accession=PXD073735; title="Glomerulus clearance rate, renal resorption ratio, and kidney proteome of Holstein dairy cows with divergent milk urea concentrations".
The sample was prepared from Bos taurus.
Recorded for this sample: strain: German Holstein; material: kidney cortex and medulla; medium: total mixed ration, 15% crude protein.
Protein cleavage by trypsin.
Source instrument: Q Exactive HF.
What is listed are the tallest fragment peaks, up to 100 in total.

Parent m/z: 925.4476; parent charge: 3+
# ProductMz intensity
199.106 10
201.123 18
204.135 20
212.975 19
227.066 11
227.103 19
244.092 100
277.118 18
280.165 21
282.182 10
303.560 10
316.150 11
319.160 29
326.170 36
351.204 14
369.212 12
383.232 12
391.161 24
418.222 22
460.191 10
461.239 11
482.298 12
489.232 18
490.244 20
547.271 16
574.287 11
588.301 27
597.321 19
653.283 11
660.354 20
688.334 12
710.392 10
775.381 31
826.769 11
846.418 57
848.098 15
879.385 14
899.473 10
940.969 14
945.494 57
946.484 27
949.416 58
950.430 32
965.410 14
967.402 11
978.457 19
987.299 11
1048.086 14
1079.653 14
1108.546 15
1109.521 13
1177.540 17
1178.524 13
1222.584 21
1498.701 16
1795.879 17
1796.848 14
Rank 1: DQFPEVYVPTVFENYVADIEVDGK with an M+1 precursor (confidence 90%)
PTMs: none | Observed mass: 2773.321 Da (M+1 peak) | Order not fixed by the main ion series: D1-Q2, P4-Y7, P9-V11, F12-E13, E20-V21, G23-K24
Annotation: [(199.106, "int(PT)"), (201.123, "int(TV)"), (204.135, "y2"), (227.066, "b2-NH3"), (227.103, "int(PE)"), (244.092, "b2"), (277.118, "int(FE)"), (319.160, "y3"), (326.170, "int(PEV)"), (391.161, "b3"), (461.239, "int(YVPT)"), (489.232, "int(PEVY)"), (547.271, "y5"), (574.287, "int(PTVFE)"), (588.301, "int(PEVYV)"), (660.354, "y6"), (775.381, "y7"), (846.418, "y8"), (879.385, "b7"), (945.494, "y9"), (978.457, "b8"), (1108.546, "y10"), (1222.584, "y11"), (1498.701, "y13"), (1795.879, "y16")]